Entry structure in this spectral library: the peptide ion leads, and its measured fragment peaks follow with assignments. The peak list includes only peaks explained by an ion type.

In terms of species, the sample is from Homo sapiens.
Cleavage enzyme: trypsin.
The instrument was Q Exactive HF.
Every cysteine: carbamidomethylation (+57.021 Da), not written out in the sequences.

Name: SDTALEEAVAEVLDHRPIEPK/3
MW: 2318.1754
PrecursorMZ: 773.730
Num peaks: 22
110.072 21 imm. H
129.102 68 y(1)-H2O
147.113 19 y(1)
203.067 26 b(2)
244.165 63 y(2)
286.104 93 b(3)-H2O
300.156 16 EAV internal
304.116 58 b(3)
357.140 60 b(4)-H2O
375.154 16 b(4)
443.212 22 ALEE internal
583.350 14 y(5)
702.378 28 y(12)^2
751.912 26 y(13)^2
787.433 31 y(14)^2
851.954 78 y(15)^2
876.505 100 y(7)
907.464 19 y(16)-H2O^2
916.473 61 y(16)^2
973.018 68 y(17)^2
1008.535 22 y(18)^2
1403.762 30 y(12)
Estimated confidence: secure

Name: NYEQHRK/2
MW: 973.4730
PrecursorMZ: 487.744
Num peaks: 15
110.072 11 imm. H
129.103 95 y(1)-H2O
136.076 78 imm. Y
147.113 14 y(1)
250.118 100 a(2)
278.112 17 b(2)
303.214 16 y(2)
340.186 11 y(5)-H2O^2
407.152 8 b(3)
430.722 15 y(6)^2
440.275 15 y(3)
479.234 14 precursor-NH3^2
568.332 57 y(4)
679.353 15 y(5)-H2O
697.373 91 y(5)
Estimated confidence: secure

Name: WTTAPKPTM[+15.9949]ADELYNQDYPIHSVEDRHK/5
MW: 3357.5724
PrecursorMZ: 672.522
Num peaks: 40
101.071 4 imm. Q
110.072 14 imm. H
129.102 9 y(1)-H2O
136.076 100 imm. Y
145.097 8 TA-CO internal
159.092 35 imm. W
173.093 5 TA internal
226.155 14 PK internal
243.110 8 NQ internal
245.077 4 DE internal
260.139 7 a(2)
278.113 5 YN internal
288.134 13 b(2)
371.171 7 b(3)-H2O
440.272 10 y(3)
442.208 4 b(4)-H2O
495.248 6 y(8)-H2O^2
504.255 15 y(8)^2
555.297 4 y(4)
600.316 6 y(10)-H2O^2
600.815 6 y(10)-NH3^2
608.787 6 b(11)^2
609.324 32 y(10)^2
681.843 7 y(11)-H2O^2
684.336 6 y(5)
690.855 29 y(11)^2
739.846 5 y(12)-NH3^2
748.368 17 y(12)^2
783.407 5 y(6)
803.390 4 y(13)-H2O^2
803.890 13 y(13)-NH3^2
812.395 6 y(13)^2
860.907 8 y(14)-NH3^2
869.417 15 y(14)^2
870.440 19 y(7)
942.435 7 y(15)-NH3^2
950.946 6 y(15)^2
1007.504 13 y(8)
1217.643 9 y(10)
1345.611 5 b(12)
Estimated confidence: secure

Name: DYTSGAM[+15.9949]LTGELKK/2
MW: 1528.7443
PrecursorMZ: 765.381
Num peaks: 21
129.102 54 y(1)-H2O
130.087 10 y(1)-NH3
136.076 24 imm. Y
147.113 10 y(1)
251.103 100 a(2)
275.207 12 y(2)
279.099 43 b(2)
362.133 10 b(3)-H2O
380.144 13 b(3)
388.291 7 y(3)
574.361 22 y(5)
617.328 6 y(12)-H2O^2
626.333 7 y(12)^2
675.401 13 y(6)
756.378 8 precursor-H2O^2
788.485 12 y(7)
871.523 8 y(8)-CH4SO
935.524 14 y(8)
1063.582 12 y(10)
1086.606 28 y(11)-CH4SO
1150.601 25 y(11)
Estimated confidence: secure

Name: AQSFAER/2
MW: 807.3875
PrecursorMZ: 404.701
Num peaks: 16
120.081 15 imm. F
158.093 6 y(1)-NH3
175.119 49 y(1)
183.077 27 b(2)-NH3
200.103 31 b(2)
201.087 5 AE internal
235.107 5 SF internal
269.124 4 b(3)-H2O
287.136 6 b(3)
304.163 8 y(2)
358.172 6 y(3)-NH3
360.178 15 y(6)-H2O^2
375.199 8 y(3)
522.268 19 y(4)
609.300 100 y(5)
720.333 20 y(6)-NH3
Estimated confidence: secure